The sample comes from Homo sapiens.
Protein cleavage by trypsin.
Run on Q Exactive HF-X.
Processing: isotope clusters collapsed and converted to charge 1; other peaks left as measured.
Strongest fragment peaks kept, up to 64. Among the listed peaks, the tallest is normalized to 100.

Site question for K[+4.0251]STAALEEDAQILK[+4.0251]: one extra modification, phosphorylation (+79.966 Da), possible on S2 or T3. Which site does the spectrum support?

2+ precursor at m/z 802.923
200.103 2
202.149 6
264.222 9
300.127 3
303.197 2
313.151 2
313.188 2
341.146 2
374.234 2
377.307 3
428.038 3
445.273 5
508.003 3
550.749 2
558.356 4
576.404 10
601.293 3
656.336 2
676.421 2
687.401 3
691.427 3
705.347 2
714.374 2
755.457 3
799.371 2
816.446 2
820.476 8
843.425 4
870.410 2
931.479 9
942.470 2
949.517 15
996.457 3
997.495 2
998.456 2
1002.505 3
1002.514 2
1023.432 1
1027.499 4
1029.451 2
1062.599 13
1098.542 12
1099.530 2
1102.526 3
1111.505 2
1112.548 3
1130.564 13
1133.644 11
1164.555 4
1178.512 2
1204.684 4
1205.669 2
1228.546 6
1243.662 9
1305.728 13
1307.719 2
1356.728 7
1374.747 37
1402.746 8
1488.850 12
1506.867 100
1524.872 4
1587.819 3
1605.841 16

site: S2 | peptide: K[+4.0251]S[+79.9663]TAALEEDAQILK[+4.0251]. Supporting ion data: b2 at 300.127 and y12 at 1305.728. Fit: S2, not T3.

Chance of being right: 98%
Explained peaks: 264.222 is y2 | 377.307 is y3 | 576.404 is y5 | 691.427 is y6 | 820.476 is y7 | 949.517 is y8 | 1062.599 is y9 | 1133.644 is y10 | 1204.684 is y11 | 1305.728 is y12 | 300.127 is b2 | 656.336 is b6 | 1029.451 is b9 | 550.749 is b10(2+) | 1228.546 is b11 | 1374.747 is y13-H3PO4 | 202.149 is b2-H3PO4 | 303.197 is b3-H3PO4 | 374.234 is b4-H3PO4 | 445.273 is b5-H3PO4 | 558.356 is b6-H3PO4 | 687.401 is b7-H3PO4 | 816.446 is b8-H3PO4 | 931.479 is b9-H3PO4 | 1002.505 is b10-H3PO4 | 1130.564 is b11-H3PO4 | 1243.662 is b12-H3PO4 | 1356.728 is b13-H3PO4 | 200.103 is internal AQ | 313.188 is internal AQI